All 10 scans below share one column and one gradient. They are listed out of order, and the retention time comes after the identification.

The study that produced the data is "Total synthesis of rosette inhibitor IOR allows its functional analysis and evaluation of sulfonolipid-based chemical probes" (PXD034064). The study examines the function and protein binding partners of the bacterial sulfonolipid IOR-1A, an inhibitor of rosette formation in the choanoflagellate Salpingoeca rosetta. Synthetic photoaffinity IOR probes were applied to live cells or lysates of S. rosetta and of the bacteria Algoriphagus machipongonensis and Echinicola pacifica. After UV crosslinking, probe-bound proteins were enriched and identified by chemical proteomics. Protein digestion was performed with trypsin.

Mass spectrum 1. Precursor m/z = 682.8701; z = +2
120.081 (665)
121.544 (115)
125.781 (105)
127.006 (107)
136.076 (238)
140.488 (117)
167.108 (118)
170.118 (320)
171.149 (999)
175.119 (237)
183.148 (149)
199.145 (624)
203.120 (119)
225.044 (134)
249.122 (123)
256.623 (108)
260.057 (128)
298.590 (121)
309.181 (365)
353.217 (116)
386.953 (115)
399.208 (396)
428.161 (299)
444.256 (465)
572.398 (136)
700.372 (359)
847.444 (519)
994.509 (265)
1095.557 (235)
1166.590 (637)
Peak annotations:
175.12  y1 +R
444.26  y4 +PAT
700.37  y6 +QQ
847.44  y7 +F
994.51  y8 +F
1095.56  y9 +T
1166.59  y10 +A
199.15  b2 +VV
353.22  b4-H2O
171.15  a2
249.12  internal-TF
120.08  F immonium
What it could be:
  VVATFFQQPATR (secure)
Retention time: 58.0 min

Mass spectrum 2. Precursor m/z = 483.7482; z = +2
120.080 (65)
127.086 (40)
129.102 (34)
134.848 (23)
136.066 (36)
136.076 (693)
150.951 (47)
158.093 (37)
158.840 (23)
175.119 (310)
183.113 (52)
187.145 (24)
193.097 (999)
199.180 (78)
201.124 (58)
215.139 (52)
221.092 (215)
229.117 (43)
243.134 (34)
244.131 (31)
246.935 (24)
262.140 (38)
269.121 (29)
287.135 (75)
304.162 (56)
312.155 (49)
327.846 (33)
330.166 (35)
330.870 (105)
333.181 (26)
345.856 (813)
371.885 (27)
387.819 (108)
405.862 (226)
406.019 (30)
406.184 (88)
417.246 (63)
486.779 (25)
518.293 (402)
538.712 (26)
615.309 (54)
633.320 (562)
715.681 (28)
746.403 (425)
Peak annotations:
175.12  y1 +R
304.16  y2 +E
417.25  y3 +I
518.29  y4 +T
633.32  y5 +D
746.40  y6 +L
221.09  b2 +GY
158.09  y1-NH3
287.14  y2-NH3
615.31  y5-H2O
193.10  a2
187.15  internal-TI-CO
201.12  internal-LD-CO
215.14  internal-TI
229.12  internal-LD
243.13  internal-IE
312.16  internal-LDT-H2O
330.17  internal-LDT
136.08  Y immonium
What it could be:
  GYLDTIER (secure)
Retention time: 50.6 min

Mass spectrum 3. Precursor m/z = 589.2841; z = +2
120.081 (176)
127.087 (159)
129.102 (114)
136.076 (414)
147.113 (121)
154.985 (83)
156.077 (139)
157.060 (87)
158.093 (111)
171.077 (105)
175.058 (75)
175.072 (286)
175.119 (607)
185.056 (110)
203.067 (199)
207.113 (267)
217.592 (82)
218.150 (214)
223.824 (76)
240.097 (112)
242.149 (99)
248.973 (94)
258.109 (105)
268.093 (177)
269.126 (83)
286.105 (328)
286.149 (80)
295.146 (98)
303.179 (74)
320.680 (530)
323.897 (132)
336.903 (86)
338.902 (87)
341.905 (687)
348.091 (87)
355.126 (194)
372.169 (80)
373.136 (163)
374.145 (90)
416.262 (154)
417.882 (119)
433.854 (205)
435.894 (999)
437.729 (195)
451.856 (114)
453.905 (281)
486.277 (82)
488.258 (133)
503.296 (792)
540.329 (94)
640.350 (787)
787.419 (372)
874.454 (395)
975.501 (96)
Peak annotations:
175.12  y1 +R
303.18  y2 +Q
416.26  y3 +L
503.30  y4 +S
640.35  y5 +H
320.68  y5 2+
787.42  y6 +F
874.45  y7 +S
437.73  y7 2+
975.50  y8 +T
488.26  y8 2+
203.07  b2 +DS
158.09  y1-NH3
286.15  y2-NH3
185.06  b2-H2O
286.11  b3-H2O
373.14  b4-H2O
175.07  a2
242.15  internal-LQ
372.17  internal-SFH
120.08  F immonium
What it could be:
  DSTSFHSLQR (secure)
Retention time: 27.7 min

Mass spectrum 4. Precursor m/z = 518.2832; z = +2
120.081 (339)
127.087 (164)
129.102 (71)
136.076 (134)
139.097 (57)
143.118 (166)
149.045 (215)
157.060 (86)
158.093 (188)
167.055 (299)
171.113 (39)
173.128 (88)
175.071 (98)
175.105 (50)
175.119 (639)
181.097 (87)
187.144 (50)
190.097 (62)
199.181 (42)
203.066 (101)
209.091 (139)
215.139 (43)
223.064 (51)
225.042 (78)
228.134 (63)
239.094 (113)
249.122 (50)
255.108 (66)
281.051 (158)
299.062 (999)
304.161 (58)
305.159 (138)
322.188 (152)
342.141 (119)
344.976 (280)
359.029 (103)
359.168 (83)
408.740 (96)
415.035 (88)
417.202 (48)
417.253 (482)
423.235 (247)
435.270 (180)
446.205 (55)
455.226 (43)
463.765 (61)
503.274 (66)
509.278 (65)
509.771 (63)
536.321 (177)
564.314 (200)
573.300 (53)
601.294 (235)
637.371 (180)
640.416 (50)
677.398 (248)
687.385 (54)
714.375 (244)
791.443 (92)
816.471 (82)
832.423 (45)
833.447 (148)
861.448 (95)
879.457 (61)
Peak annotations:
175.12  y1 +R
322.19  y2 +F
435.27  y3 +L
564.31  y4 +E
677.40  y5 +L
417.25  y6 2+ +R
203.07  b2 +SD
359.17  b3 +R
601.29  b5 +LE
714.38  b6 +L
861.45  b7 +F
158.09  y1-NH3
305.16  y2-NH3
816.47  y6-NH3
408.74  y6-NH3 2+
342.14  b3-NH3
455.23  b4-NH3
175.07  a2
573.30  a5
833.45  a7
509.28  prec-H2O 2+
509.77  prec-NH3 2+
120.08  F immonium
What it could be:
  SDRLELFR (secure)
Retention time: 47.3 min

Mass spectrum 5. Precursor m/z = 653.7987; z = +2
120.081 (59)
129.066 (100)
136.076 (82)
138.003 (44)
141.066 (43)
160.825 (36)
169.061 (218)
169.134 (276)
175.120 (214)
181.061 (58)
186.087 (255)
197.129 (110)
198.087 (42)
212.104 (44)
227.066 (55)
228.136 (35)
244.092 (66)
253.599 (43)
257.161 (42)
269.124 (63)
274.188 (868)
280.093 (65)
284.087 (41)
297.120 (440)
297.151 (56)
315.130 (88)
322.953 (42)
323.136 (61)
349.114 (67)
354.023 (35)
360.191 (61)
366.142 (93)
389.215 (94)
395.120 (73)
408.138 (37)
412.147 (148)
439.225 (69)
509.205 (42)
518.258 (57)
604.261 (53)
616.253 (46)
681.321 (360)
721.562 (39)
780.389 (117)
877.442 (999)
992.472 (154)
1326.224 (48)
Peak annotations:
175.12  y1 +R
274.19  y2 +V
389.22  y3 +D
518.26  y4 +E
681.32  y5 +Y
780.39  y6 +V
877.44  y7 +P
439.23  y7 2+
992.47  y8 +D
315.13  b3 +EGQ
257.16  y2-NH3
169.06  b2-H2O
297.12  b3-H2O
412.15  b4-H2O
169.13  internal-PV-CO
186.09  internal-GQ
197.13  internal-PV
244.09  internal-QD
360.19  internal-PVY
408.14  internal-YED
604.26  internal-PVYED
136.08  Y immonium
What it could be:
  EGQDPVYEDVR (secure)
Retention time: 40.7 min

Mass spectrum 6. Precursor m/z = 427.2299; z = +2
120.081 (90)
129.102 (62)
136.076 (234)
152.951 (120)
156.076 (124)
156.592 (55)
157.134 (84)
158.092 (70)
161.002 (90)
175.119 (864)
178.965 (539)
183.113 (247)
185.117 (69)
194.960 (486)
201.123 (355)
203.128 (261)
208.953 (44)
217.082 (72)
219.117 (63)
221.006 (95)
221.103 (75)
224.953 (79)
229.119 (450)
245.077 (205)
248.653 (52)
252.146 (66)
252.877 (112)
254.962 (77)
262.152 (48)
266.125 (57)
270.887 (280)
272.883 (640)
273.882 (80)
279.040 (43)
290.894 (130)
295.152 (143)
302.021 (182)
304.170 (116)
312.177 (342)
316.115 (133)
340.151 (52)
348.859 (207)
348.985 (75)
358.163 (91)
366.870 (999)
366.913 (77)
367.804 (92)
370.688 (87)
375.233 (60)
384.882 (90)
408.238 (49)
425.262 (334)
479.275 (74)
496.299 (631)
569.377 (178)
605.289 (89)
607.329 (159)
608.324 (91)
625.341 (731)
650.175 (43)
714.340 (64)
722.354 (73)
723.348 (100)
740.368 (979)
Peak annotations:
175.12  y1 +R
312.18  y2 +H
425.26  y3 +L
496.30  y4 +A
248.65  y4 2+
625.34  y5 +E
740.37  y6 +D
370.69  y6 2+
229.12  b2 +LD
358.16  b3 +E
158.09  y1-NH3
295.15  y2-NH3
408.24  y3-NH3
479.28  y4-NH3
607.33  y5-H2O
304.17  y5-H2O 2+
722.35  y6-H2O
723.35  y6-NH3
340.15  b3-H2O
201.12  a2
217.08  internal-DE-CO
245.08  internal-DE
316.12  internal-DEA
What it could be:
  LDEALHR (secure)
Retention time: 20.7 min

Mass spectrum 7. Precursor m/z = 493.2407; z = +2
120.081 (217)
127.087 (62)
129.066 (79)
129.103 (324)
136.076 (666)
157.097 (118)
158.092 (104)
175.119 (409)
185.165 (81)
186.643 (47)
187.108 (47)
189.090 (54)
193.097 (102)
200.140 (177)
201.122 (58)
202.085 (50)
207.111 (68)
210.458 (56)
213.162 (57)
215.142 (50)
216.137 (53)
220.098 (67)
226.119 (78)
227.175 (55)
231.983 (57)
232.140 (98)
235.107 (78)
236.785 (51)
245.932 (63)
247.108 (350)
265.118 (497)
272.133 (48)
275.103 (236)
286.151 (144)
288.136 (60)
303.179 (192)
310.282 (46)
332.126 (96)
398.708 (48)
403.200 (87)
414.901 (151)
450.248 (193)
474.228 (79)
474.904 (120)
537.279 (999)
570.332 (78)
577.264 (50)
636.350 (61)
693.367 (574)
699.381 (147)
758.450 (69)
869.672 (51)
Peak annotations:
175.12  y1 +R
232.14  y2 +G
303.18  y3 +A
450.25  y4 +F
537.28  y5 +S
636.35  y6 +V
693.37  y7 +G
158.09  y1-NH3
286.15  y3-NH3
275.10  b2-H2O
332.13  b3-H2O
265.12  a2
129.07  internal-AG
129.10  internal-GV-CO
157.10  internal-GV
187.11  internal-VS
207.11  internal-SF-CO
235.11  internal-SF
120.08  F immonium
136.08  Y immonium
What it could be:
  EYGVSFAGR (secure)
Retention time: 47.2 min

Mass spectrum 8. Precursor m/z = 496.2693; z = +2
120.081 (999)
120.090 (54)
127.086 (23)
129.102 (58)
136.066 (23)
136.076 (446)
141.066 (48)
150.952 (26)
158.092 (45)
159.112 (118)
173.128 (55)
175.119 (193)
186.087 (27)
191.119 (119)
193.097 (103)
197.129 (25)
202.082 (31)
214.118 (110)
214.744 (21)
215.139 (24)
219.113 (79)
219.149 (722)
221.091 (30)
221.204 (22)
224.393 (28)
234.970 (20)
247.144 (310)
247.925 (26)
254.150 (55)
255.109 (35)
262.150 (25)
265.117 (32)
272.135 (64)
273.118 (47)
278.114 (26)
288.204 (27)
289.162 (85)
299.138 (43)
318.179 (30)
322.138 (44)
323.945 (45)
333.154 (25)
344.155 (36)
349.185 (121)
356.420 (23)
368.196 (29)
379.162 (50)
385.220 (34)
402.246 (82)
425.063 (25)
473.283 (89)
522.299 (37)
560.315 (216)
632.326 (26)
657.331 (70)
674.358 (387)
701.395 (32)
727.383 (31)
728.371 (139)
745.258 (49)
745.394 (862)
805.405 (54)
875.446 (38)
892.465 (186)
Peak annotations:
175.12  y1 +R
289.16  y2 +N
402.25  y3 +L
473.28  y4 +A
560.32  y5 +S
674.36  y6 +N
745.39  y7 +A
892.47  y8 +F
247.14  b2 +VF
318.18  b3 +A
158.09  y1-NH3
272.14  y2-NH3
385.22  y3-NH3
657.33  y6-NH3
727.38  y7-H2O
728.37  y7-NH3
219.15  a2
186.09  internal-AN
191.12  internal-FA-CO
202.08  internal-NS
219.11  internal-FA
255.11  internal-ANS-H2O
273.12  internal-ANS
333.15  internal-FAN
344.16  internal-ANSA
120.08  F immonium
What it could be:
  VFANSALNR (secure)
Retention time: 35.6 min

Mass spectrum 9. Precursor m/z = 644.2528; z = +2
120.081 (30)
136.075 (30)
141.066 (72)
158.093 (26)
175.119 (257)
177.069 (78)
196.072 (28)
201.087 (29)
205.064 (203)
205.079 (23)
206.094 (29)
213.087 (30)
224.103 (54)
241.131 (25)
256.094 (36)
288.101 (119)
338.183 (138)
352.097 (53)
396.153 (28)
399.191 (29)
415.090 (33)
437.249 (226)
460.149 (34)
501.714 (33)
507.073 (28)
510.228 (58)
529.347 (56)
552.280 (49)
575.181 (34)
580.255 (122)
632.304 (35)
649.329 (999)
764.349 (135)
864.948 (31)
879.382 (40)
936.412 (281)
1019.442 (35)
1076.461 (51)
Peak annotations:
175.12  y1 +R
338.18  y2 +Y
437.25  y3 +V
552.28  y4 +D
649.33  y5 +P
764.35  y6 +D
879.38  y7 +D
936.41  y8 +G
205.06  b2 +M[Oxidation]G
352.10  b3 +M[Oxidation]
158.09  y1-NH3
632.30  y5-NH3
1019.44  y9-CH4SO
1076.46  y10-CH4SO
141.07  b2-CH4SO
288.10  b3-CH4SO
460.15  b5-CH4SO
177.07  a2
213.09  internal-DP
136.08  Y immonium
What it could be:
  M[Oxidation]GM[Oxidation]GDDPDVYR (secure)
Retention time: 28.8 min

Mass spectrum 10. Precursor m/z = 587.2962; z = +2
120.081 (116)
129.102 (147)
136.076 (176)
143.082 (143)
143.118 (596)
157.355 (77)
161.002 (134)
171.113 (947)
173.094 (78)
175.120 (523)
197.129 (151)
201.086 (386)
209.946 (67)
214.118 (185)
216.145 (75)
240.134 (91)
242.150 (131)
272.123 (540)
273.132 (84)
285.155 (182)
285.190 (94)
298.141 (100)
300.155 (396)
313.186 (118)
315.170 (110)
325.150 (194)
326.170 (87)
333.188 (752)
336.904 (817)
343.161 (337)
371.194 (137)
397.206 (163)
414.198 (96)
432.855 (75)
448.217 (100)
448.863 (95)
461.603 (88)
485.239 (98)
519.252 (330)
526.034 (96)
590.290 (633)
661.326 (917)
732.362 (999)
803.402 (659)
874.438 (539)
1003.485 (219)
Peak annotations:
175.12  y1 +R
333.19  y3 +SA
448.22  y4 +D
519.25  y5 +A
590.29  y6 +A
661.33  y7 +A
732.36  y8 +A
803.40  y9 +A
874.44  y10 +A
1003.49  y11 +E
171.11  b2 +VA
300.16  b3 +E
371.19  b4 +A
143.12  a2
143.08  internal-AA
173.09  internal-AE-CO
201.09  internal-AE
214.12  internal-AAA
272.12  internal-AEA
285.16  internal-AAAA
343.16  internal-AEAA
What it could be:
  VAEAAAAAADSAR (secure)
Retention time: 25.8 min